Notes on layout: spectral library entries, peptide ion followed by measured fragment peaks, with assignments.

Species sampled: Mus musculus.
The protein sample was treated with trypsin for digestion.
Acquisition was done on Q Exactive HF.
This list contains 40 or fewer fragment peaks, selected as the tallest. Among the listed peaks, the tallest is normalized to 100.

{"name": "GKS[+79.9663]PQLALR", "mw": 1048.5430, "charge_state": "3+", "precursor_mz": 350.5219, "peak_mz": [120.0812, 129.1025, 136.0619, 139.0865, 152.0568, 153.0410, 156.1132, 157.1335, 158.0925, 168.1133, 175.1192, 184.1081, 185.1302, 186.1238, 226.1189, 237.1360, 254.1873, 255.1449, 271.1766, 272.1728, 288.2031, 295.1405, 323.6512, 324.2027, 333.1556, 342.2140, 352.1986, 353.1221, 359.2402, 369.2255, 393.2473, 454.2774, 463.2298, 467.2028, 472.3249, 480.2551, 548.3187, 566.3285, 583.3561, 647.4009], "height": [16, 23, 47, 9, 62, 9, 9, 17, 15, 8, 65, 8, 10, 32, 11, 6, 9, 18, 17, 5, 38, 11, 8, 39, 15, 7, 7, 7, 100, 9, 5, 4, 6, 15, 52, 9, 12, 5, 19, 10], "assignment": ["", "", "", "", "", "", "", "int(LA-28)", "y1-17", "b2-18", "y1", "", "int(LA)", "b2", "int(PQ)", "", "", "b3-98", "y2-17", "", "y2", "", "", "", "", "y3-17", "b4-98", "b3", "y3", "", "", "", "", "", "y4", "b5-98", "", "", "y5-17", ""]}
Estimated confidence: 99%